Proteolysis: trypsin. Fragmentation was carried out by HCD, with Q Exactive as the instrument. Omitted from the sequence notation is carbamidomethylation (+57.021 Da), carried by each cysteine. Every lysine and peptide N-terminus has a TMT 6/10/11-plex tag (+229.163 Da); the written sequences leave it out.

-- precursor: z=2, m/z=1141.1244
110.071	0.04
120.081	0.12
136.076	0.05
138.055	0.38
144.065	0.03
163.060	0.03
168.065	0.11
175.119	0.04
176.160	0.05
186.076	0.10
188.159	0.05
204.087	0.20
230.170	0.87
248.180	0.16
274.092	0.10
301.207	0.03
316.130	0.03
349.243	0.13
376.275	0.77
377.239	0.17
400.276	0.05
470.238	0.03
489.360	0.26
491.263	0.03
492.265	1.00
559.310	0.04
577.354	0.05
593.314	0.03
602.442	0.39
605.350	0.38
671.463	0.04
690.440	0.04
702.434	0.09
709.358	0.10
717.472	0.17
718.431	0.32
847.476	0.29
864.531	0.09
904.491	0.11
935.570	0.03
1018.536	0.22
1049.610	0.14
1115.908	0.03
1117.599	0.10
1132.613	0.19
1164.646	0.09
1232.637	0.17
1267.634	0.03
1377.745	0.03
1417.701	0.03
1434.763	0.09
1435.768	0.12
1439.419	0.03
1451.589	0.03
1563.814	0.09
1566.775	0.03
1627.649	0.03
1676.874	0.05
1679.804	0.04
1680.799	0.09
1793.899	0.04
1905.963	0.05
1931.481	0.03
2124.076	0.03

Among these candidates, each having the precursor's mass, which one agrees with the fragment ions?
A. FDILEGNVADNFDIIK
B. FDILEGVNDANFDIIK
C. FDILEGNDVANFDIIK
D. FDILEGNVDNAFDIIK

D, FDILEGNVDNAFDIIK. Matched b and y fragment ions: 21 for A, 22 for B, 21 for C and 24 for D.

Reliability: near certain
Peak annotations: {"376.28": "y1 +K", "489.36": "y2 +I", "602.44": "y3 +I", "717.47": "y4 +D", "864.53": "y5 +F", "935.57": "y6 +A", "1049.61": "y7 +N", "1164.65": "y8 +D", "1377.75": "y10 +NV", "1434.76": "y11 +G", "1563.81": "y12 +E", "1676.87": "y13 +L", "377.24": "b1 +F", "492.27": "b2 +D", "605.35": "b3 +I", "718.43": "b4 +L", "847.48": "b5 +E", "904.49": "b6 +G", "1018.54": "b7 +N", "1117.60": "b8 +V", "1232.64": "b9 +D", "1417.70": "b11 +NA", "1679.80": "b13 +FD", "1905.96": "b15 +II", "349.24": "a1", "577.35": "a3", "690.44": "a4", "1132.61": "precursor-NH3^2", "120.08": "immonium F", "230.17": "whole tag", "1435.77": "y11 iso1"}